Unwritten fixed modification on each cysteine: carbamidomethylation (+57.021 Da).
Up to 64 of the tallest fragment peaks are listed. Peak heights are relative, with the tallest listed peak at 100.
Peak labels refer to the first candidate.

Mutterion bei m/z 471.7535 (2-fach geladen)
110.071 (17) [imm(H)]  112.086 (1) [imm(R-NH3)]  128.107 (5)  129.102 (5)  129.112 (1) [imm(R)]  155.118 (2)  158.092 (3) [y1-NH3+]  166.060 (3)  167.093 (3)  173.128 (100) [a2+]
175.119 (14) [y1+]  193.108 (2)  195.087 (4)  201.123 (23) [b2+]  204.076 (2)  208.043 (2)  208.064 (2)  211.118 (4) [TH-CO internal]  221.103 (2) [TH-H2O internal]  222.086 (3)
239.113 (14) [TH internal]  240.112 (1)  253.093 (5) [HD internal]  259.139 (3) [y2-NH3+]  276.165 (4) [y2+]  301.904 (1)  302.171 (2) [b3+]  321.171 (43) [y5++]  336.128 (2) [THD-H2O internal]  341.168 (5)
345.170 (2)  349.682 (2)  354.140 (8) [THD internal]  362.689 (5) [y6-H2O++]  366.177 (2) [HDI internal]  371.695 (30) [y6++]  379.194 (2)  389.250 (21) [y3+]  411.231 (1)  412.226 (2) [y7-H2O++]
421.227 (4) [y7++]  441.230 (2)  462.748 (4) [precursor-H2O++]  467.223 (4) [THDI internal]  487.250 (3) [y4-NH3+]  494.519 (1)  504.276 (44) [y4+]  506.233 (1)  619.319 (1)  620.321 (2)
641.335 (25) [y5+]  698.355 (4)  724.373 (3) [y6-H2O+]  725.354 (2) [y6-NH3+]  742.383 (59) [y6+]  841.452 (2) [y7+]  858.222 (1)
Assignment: TVTHDITR (very high, 99%)
Calculated mass: 941.4930 Da | Error: -0.6 ppm | Intensity explained: 88% | Backbone bonds with an ion: 7 of 7 | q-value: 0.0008 | Termini: one end was not made by the enzyme

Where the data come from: Proteins were cut into peptides with trypsin. The spectra come from Q Exactive, and fragmentation was by HCD.